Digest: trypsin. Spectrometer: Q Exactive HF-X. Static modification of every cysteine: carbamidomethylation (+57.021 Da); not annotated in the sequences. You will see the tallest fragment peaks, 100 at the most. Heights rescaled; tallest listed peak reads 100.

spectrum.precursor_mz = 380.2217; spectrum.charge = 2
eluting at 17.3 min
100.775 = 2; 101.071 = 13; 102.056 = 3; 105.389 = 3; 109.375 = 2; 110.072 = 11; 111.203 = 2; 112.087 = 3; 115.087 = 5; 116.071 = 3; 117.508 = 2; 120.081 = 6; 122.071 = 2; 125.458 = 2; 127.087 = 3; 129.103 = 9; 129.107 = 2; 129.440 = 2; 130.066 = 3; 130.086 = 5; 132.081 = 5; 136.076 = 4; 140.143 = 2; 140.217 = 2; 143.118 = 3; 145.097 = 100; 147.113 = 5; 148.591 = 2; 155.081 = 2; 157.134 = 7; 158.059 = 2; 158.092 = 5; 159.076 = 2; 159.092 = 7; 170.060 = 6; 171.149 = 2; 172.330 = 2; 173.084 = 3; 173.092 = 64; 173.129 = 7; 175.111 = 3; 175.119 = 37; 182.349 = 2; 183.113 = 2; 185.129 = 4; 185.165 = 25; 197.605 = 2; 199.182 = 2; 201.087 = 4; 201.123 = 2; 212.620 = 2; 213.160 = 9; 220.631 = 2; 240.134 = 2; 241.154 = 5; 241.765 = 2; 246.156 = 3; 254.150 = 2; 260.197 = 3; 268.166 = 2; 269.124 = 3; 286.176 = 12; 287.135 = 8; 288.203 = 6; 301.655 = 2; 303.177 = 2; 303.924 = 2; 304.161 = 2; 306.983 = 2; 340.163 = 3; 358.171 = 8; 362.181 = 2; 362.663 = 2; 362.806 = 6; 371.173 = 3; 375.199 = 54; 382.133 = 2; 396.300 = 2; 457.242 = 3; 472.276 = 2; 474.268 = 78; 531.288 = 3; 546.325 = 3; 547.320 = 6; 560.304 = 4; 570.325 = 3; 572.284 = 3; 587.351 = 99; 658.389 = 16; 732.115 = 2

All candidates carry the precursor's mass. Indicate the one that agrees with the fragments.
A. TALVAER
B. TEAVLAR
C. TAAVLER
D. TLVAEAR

A (TALVAER). How many b and y ions does each candidate match? 8 for A, 3 for B, 5 for C and 4 for D.

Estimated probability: 99%
Fragment ions: [(145.097, "a2"), (587.351, "y5"), (474.268, "y4"), (173.092, "b2"), (375.199, "y3"), (175.119, "y1"), (185.165, "int. LV-CO"), (658.389, "y6"), (286.176, "b3"), (213.160, "int. LV"), (358.171, "y3-NH3"), (287.135, "y2-NH3"), (157.134, "int. AL-CO"), (158.092, "y1-NH3"), (185.129, "int. AL"), (201.087, "int. AE"), (457.242, "y4-NH3"), (102.056, "E immonium"), (112.087, "R-NH3 immonium"), (570.325, "y5-NH3"), (155.081, "b2-H2O"), (268.166, "b3-H2O"), (304.161, "y2")]